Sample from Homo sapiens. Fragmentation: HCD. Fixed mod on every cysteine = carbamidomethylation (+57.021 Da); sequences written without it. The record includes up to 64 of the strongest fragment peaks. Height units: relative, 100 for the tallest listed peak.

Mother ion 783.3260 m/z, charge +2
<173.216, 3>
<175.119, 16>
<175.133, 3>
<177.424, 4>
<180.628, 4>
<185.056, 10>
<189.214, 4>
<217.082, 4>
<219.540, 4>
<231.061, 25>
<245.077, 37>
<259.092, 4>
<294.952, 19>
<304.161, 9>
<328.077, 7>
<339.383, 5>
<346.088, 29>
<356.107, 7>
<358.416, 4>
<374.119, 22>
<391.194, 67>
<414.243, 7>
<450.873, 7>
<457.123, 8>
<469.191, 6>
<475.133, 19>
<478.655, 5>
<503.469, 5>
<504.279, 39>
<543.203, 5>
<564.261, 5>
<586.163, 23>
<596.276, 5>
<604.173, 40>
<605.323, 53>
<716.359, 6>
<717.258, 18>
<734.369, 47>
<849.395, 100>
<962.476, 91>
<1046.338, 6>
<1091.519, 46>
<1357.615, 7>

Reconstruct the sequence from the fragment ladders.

The neutral mass of the precursor (m/z 783.3260, 2+) is 1564.637 Da.

The y ions, taken from the C-terminus, build up from water plus a proton (19.018):
y1 175.119: +156.101 = R
y2 304.161: +129.042 = E
y3 391.194: +87.033 = S
y4 504.279: +113.085 = L/I
y5 605.323: +101.044 = T
y6 734.369: +129.046 = E
y7 849.395: +115.026 = D
y8 962.476: +113.081 = L/I
y9 1091.519: +129.043 = E
Gap between the last y ion and the whole peptide (MH+): 474.13 = an unread stretch

b-ion series, N-terminus onward, starting at 1.007 (a proton):
b2 231.061: +230.054 = possibly D + D
b3 346.088: +115.027 = D
b4 475.133: +129.045 = E
b5 604.173: +129.040 = E
b6 717.258: +113.085 = L/I

Reading, N- to C-terminus: [230.054 Da]DEELDETLSER (unresolved stretches are given as masses). Each L may be isoleucine.

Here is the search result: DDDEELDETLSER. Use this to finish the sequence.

DD accounts for the 230.054 gap (calc. 230.054).
Total: 1564.638 Da calculated, 1564.637 Da from the precursor.

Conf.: 99%
Peak labels: y1 +R at 175.119; y2 +E at 304.161; y3 +S at 391.194; y4 +L at 504.279; y5 +T at 605.323; y6 +E at 734.369; y7 +D at 849.395; y8 +L at 962.476; y9 +E at 1091.519; b2 +DD at 231.061; b3 +D at 346.088; b4 +E at 475.133; b5 +E at 604.173; b6 +L at 717.258; y6-H2O at 716.359; b3-H2O at 328.077; b4-H2O at 457.123; b5-H2O at 586.163; internal-SE at 217.082; internal-DE at 245.077; internal-EE at 259.092; internal-DEE-H2O at 356.107; internal-DEE at 374.119